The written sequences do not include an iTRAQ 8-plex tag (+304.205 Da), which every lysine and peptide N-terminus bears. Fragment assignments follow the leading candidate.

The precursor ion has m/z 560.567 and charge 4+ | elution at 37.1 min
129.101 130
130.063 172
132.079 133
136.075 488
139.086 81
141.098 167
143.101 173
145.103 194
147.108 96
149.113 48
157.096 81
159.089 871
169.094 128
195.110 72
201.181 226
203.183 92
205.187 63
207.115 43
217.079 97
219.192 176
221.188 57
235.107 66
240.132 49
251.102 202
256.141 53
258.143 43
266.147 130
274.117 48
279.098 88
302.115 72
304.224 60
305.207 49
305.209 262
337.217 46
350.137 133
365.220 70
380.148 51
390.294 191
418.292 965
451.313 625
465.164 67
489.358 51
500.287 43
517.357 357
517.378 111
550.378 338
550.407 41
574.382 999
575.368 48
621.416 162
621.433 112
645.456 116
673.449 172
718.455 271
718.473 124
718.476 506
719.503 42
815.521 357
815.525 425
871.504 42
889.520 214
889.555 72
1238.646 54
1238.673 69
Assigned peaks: 451.313 = y1+, 550.378 = y2+, 621.416 = y3+, 718.476 = y4+, 815.525 = y5+, 418.292 = b1+, 517.357 = b2+, 574.382 = b3+, 673.449 = b4+, 889.520 = b6+, 1238.646 = b9+, 871.504 = b6-H2O+, 390.294 = a1+, 489.358 = a2+, 645.456 = a4+, 129.101 = internal VG-CO, 157.096 = internal VG, 169.094 = internal PA, 195.110 = internal PP, 217.079 = internal TD, 235.107 = internal YA, 240.132 = internal GVT-H2O, 258.143 = internal GVT, 266.147 = internal PPA, 136.075 = immonium Y, 159.089 = immonium W, 305.209 = intact tag
Top hit: LVGVTDYADWPPAVK
Confidence: high
Runners-up: none in contention
Modifications: only the fixed ones; Elemental formula: C91[13C]14H163N23[15N]2O28; Matched intensity: 66%; Bond coverage: 11 of 14; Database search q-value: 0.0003

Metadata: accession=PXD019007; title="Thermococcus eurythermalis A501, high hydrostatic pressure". The origin of the sample is Thermococcus eurythermalis. Experimental condition: strain: A501; material: cells; medium: Thermococcales rich medium; genome: CP008887-CP008888. Protease for the digest: trypsin. Instrument | TripleTOF 5600.